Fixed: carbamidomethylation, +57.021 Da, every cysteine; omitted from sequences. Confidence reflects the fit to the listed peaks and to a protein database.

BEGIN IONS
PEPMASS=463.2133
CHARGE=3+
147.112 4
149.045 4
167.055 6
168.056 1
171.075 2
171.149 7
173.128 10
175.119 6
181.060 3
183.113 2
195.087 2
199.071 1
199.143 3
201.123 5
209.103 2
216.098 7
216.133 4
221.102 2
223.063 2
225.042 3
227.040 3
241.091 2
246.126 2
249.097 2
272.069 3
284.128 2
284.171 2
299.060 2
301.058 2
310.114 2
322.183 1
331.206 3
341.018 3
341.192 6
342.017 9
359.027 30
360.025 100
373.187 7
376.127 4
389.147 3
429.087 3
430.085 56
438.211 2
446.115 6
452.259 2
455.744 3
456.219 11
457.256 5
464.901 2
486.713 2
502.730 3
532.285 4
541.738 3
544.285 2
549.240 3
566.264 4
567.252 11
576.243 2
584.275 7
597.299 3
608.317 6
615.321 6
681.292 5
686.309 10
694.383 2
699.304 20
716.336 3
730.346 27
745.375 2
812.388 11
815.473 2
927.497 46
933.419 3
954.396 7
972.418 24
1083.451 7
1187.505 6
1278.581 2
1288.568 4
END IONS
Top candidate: VTSQCLDQN[+0.9840]GHK 0.99
Error: -1.2 ppm
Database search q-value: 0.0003
Species: Homo sapiens
Residues whose order the peaks leave open: V1-T2, S3-Q4
What each peak is: 147.112 = y1, 284.171 = y2, 341.192 = y3, 456.219 = y4, 584.275 = y5, 699.304 = y6, 812.388 = y7, 972.418 = y8, 486.713 = y8^2, 1187.505 = y10, 201.123 = b2, 576.243 = b5, 438.211 = y4-H2O, 567.252 = y5-NH3, 284.128 = y5-NH3^2, 681.292 = y6-H2O, 1083.451 = y9-NH3, 541.738 = y9-H2O^2, 183.113 = b2-H2O, 173.128 = a2, 310.114 = internal-N[+0.9840]GH, 376.127 = internal-SQC, 389.147 = internal-CLD

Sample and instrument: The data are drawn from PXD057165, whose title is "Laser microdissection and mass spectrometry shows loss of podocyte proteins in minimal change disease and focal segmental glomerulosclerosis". Material from Homo sapiens was analysed. Observational proteomic study comparing podocyte proteins in laser-microdissected glomeruli from kidney biopsies of adults with minimal change disease and primary focal segmental glomerulosclerosis against membranous nephropathy (proteinuric control) and time-zero kidney transplant biopsies (nonproteinuric control). Each case was processed and analysed separately by label-free LC-MS/MS. The sample: material: kidney glomeruli (laser-microdissected, FFPE biopsy); clinical group: membranous nephropathy. Digestion was done with trypsin. Data acquired on Q Exactive.